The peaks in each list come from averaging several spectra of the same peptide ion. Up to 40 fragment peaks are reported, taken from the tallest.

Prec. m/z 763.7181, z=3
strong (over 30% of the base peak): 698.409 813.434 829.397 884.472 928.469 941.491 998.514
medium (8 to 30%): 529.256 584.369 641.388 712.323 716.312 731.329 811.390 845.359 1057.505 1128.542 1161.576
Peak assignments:
584.369 → y6
641.388 → y7
698.409 → y8
813.434 → y9
884.472 → y10
941.491 → y11
998.514 → y12
1161.576 → y13
829.397 → b7
928.469 → b8
1057.505 → b9
1128.542 → b10
712.323 → b6-H2O
811.390 → b7-H2O
Match: VLWDSEVVEAYGGAN[Deamidated]GGPLAGVK
Estimated probability: 99%
PTMs: deamidation on N15
Chemical formula: C103H157N25O34
Explained intensity: 90%
Residues the ladder does not order: V1-V7, P18-K23

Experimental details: organism=Zea mays. Fragment ions were generated by CID.